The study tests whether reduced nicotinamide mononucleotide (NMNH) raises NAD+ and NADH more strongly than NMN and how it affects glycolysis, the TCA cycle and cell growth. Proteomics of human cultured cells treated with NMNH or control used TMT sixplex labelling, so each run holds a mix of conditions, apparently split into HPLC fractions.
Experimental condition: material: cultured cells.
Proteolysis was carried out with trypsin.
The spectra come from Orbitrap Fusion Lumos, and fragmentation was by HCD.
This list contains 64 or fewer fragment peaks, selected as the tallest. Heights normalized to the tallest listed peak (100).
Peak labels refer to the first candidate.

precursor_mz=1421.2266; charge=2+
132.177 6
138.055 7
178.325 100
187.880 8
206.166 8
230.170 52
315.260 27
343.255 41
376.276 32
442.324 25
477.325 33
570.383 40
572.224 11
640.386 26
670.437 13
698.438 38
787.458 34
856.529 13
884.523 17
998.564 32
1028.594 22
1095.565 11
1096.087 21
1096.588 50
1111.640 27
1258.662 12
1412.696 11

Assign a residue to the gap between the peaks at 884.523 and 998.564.
A residue mass of 114.043, that of asparagine (N), matches the observed gap of 114.041.

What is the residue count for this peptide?
Peptide length = 19 residues.

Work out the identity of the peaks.
intact tag (230.170) | a1 (315.260) | b1 (343.255) | y1 (376.276) | b2 (442.324) | y2 (477.325) | b3 (570.383) | y3 (640.386) | b4 (698.438) | y4 (787.458) | a5 (856.529) | b5 (884.523) | b6 (998.564) | y6 (1028.594) | b7 (1111.640) | y8 (1258.662)

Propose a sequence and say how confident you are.
[+229.1629]-IVQQWNLQDNDDDQLFYTK[+229.1629] - 0.99

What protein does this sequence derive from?
Procollagen-lysine,2-oxoglutarate 5-dioxygenase 2 (PLOD2, O00469), residues 179 to 197.

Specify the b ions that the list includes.
b1, b2, b3, b4, b5, b6 and b7.